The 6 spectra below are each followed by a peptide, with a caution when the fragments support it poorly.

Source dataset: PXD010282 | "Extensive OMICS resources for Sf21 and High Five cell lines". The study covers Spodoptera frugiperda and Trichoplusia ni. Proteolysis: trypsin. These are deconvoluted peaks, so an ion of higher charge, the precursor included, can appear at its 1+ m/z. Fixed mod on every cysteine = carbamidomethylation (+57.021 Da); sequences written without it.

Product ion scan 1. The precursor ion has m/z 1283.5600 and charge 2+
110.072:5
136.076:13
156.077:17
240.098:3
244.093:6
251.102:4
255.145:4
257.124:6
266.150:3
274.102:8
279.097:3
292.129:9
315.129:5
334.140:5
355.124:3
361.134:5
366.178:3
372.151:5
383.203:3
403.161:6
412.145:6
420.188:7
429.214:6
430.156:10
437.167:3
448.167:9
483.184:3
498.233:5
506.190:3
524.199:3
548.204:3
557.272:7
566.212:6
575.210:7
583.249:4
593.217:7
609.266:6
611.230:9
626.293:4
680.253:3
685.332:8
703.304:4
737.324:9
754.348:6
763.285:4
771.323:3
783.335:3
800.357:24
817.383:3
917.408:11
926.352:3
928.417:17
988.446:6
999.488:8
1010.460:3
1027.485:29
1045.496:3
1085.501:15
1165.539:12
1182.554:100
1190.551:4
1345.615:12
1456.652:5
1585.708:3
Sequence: no peptide assigned

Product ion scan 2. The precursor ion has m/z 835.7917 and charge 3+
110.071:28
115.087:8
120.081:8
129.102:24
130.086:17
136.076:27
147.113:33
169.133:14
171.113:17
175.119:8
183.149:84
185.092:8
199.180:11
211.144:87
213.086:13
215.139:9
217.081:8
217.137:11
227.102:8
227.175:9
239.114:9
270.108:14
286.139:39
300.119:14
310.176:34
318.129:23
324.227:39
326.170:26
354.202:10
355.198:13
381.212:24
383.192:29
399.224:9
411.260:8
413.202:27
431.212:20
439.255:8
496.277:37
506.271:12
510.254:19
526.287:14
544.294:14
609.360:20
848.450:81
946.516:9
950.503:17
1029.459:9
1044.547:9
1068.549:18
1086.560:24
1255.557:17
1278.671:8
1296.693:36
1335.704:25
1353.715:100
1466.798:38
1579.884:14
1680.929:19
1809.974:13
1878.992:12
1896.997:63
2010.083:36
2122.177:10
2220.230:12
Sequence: IGDPLLSETLIGPLHTPAAVEAYK
Assignment confidence: 99%
Identified fragments: {"imm(H)": 110.07, "y1-18": 129.10, "y1-17": 130.09, "imm(Y)": 136.08, "y1": 147.11, "b2": 171.11, "int. PL-28": 183.15, "int. DP-28": 185.09, "int. LL-28": 199.18, "int. PL": 211.14, "int. DP": 213.09, "int. TL": 215.14, "int. SE": 217.08, "int. LL": 227.18, "int. HT": 239.11, "int. GDP": 270.11, "b3": 286.14, "int. SET-18": 300.12, "y2": 310.18, "int. SET": 318.13, "int. PLL": 324.23, "int. DPL": 326.17, "a4": 355.20, "y3": 381.21, "b4": 383.19, "int. PLLS": 411.26, "int. LSET": 431.21, "int. DPLL": 439.26, "b5": 496.28, "y4": 510.25, "b6": 609.36, "y8": 848.45, "y10-18": 1068.55, "y10": 1086.56, "y12": 1296.69, "y13-18": 1335.70, "y13": 1353.72, "y14": 1466.80, "y15": 1579.88, "y16": 1680.93, "y17": 1809.97, "y18-18": 1878.99, "y18": 1897.00, "y19": 2010.08, "y21": 2220.23}

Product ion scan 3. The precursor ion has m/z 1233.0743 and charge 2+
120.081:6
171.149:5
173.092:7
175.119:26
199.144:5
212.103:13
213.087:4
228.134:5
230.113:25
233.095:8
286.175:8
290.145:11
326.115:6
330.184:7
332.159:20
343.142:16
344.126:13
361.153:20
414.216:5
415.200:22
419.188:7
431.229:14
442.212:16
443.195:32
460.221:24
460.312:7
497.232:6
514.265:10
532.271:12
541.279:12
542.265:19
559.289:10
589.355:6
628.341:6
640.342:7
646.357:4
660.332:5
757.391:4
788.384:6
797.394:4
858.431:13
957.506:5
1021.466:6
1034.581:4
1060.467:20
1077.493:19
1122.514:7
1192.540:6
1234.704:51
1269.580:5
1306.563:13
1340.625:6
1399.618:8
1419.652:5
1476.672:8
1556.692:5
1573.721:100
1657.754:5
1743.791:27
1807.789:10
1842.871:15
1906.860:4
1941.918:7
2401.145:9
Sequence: unidentified

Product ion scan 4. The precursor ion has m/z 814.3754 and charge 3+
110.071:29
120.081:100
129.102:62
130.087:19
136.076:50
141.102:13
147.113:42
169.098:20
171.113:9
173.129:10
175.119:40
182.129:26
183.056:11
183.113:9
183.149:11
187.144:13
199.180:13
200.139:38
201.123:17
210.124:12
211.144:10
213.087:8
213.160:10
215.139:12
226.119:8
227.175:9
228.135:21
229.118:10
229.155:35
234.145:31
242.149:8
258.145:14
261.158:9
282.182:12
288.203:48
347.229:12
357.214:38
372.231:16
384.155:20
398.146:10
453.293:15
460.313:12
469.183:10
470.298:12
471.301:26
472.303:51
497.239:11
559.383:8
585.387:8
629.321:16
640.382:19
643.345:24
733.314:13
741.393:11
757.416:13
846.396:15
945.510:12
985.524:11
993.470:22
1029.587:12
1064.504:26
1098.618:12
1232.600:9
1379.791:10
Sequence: unidentified

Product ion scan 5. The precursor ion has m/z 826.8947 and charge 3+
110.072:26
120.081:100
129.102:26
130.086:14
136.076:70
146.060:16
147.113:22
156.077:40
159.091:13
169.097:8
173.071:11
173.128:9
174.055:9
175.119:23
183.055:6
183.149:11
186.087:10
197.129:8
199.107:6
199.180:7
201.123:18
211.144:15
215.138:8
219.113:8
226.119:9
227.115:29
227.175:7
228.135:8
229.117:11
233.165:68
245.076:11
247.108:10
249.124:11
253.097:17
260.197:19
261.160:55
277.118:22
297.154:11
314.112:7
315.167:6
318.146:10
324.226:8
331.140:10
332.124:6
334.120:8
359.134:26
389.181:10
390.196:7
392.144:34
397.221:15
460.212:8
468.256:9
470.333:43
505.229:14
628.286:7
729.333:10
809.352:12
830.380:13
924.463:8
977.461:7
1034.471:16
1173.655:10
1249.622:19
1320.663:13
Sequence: unassigned

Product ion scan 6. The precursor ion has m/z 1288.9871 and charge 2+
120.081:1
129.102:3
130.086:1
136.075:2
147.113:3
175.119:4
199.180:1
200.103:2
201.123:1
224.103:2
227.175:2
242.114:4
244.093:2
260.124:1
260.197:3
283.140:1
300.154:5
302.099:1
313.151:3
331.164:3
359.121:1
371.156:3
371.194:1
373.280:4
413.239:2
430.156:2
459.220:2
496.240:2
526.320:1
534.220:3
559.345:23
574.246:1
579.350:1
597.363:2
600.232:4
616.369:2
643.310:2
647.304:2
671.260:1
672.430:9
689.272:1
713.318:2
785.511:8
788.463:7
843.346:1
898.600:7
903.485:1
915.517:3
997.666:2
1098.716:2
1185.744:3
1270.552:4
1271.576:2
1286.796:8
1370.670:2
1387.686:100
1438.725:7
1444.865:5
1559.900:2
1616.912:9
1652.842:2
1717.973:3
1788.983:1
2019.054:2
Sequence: not identified